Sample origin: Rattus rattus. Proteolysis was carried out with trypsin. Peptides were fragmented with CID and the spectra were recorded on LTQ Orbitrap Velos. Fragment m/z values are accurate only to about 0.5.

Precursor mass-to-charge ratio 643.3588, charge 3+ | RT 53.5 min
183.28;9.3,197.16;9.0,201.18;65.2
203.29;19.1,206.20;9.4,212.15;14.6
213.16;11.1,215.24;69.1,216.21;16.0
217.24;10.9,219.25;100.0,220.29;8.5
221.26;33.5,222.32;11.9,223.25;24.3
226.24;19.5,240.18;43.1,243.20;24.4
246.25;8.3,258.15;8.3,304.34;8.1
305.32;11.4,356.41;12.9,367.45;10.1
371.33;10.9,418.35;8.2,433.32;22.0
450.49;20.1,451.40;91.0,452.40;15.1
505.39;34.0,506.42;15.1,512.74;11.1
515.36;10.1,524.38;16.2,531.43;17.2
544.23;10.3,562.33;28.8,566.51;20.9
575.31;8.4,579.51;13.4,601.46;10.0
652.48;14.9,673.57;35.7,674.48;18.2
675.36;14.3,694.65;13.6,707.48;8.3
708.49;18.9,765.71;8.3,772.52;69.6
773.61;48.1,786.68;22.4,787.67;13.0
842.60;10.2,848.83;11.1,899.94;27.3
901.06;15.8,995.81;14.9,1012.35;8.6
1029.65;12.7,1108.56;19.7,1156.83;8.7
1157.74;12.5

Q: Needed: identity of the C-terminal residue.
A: R, arginine.

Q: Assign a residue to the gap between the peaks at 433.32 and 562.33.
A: The match is glutamate (E): gap 129.01, residue mass 129.04.

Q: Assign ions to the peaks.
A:
y2 +ER	304.34
y3 +E	433.32
y4 +E	562.33
y6 +PL	772.52
y8 +EQ	1029.65
b2 +(itraq8)-SI	505.39
b4 +PA	673.57
b5 +I	786.68
b8 +IEQ	1156.83
b2 isotope	506.42
b4 isotope	674.48
b5 isotope	787.67

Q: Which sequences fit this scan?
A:
1. (itraq8)-SIPAIIEQPLEEER (prob. 99%)

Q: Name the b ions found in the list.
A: b2, b4, b5 and b8.

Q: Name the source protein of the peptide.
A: Intraflagellar transport protein 70B (Ift70b, B2RYD6, Rattus norvegicus), residues 624 to 637.

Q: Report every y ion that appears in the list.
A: y2, y3, y4, y6 and y8.